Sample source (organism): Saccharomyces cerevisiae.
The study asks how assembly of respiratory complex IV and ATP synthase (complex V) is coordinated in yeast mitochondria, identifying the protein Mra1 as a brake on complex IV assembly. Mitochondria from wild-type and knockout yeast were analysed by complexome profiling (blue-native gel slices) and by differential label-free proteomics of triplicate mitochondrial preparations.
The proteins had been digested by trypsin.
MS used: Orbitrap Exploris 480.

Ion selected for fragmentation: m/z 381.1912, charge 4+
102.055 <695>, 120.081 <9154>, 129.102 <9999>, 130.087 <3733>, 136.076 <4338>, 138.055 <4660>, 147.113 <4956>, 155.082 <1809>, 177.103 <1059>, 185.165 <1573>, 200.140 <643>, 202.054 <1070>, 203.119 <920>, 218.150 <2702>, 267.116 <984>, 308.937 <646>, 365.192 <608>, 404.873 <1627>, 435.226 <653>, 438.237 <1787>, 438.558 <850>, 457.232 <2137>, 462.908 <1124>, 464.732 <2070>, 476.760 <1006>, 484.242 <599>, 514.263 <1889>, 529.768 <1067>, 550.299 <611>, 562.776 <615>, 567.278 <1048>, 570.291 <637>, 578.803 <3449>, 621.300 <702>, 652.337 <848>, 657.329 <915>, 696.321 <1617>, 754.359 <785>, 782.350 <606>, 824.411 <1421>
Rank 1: AM[Oxidation]FGFKKEEGYAK (very high)
Mods: oxidation on M2 | Formula: C70H104N16O20S | Mass error: +1.5 ppm | Bonds covered: 11 of 12 | Protein match: ADP,ATP carrier protein 2 (PET9, P18239) | Residues: 113-125 | Organism: Saccharomyces cerevisiae | Residues the ladder does not order: G10-Y11
Fragment matches:
147.113	y1
218.150	y2
438.237	y4
567.278	y5
696.321	y6
824.411	y7
476.760	y8++
550.299	y9++
578.803	y10++
652.337	y11++
435.226	y11+++
484.242	y12+++
129.102	y1-H2O
130.087	y1-NH3
200.140	y2-H2O
570.291	y10-NH3++
155.082	b2-CH4SO
365.192	p-CH4SO++++
102.055	E immonium
120.081	F immonium
136.076	Y immonium